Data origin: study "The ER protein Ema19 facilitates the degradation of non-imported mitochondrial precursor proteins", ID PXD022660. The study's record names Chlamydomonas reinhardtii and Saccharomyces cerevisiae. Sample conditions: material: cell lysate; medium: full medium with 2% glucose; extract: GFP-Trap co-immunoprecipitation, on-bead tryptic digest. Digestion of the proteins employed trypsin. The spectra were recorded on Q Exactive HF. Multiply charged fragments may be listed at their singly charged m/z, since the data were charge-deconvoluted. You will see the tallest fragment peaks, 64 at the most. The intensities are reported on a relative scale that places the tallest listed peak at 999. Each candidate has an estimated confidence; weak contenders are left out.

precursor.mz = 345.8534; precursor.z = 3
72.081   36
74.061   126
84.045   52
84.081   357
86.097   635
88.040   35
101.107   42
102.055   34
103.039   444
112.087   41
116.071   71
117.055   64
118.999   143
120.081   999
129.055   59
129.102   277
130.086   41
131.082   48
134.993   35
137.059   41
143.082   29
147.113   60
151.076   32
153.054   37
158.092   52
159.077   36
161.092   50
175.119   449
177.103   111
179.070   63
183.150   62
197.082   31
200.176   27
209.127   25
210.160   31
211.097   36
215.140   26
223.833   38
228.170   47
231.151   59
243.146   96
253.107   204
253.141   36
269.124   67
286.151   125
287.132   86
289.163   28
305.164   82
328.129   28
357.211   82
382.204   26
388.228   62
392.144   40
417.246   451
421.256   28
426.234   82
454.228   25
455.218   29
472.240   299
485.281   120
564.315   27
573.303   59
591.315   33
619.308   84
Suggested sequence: KVEDFLER
Assignment confidence: very high, 99%
Not ruled out: n/a
Mods: none; Formula: C46H74N12O15; Precursor mass error: -1.2 ppm; Explained intensity: 59%; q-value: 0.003; Neutral mass: 1034.538 Da; Peptide ends: one end was not made by the enzyme; Residues the ladder does not order: L6-E7
Annotated peaks:
- 72.081: imm. V
- 84.045: imm. E-H2O
- 84.081: imm. K-NH3
- 86.097: imm. L/I
- 88.040: imm. D
- 101.107: a1+
- 102.055: imm. E
- 112.087: imm. R-NH3
- 120.081: imm. F
- 158.092: y1-NH3+
- 175.119: y1+
- 200.176: a2+
- 209.127: y3++
- 210.160: b2-H2O+
- 228.170: b2+
- 286.151: y2-H2O+
- 287.132: y2-NH3+
- 357.211: b3+
- 392.144: int EDF
- 417.246: y3+
- 454.228: y7++
- 455.218: b4-NH3+
- 472.240: b4+
- 564.315: y4+
- 591.315: a5+
- 619.308: b5+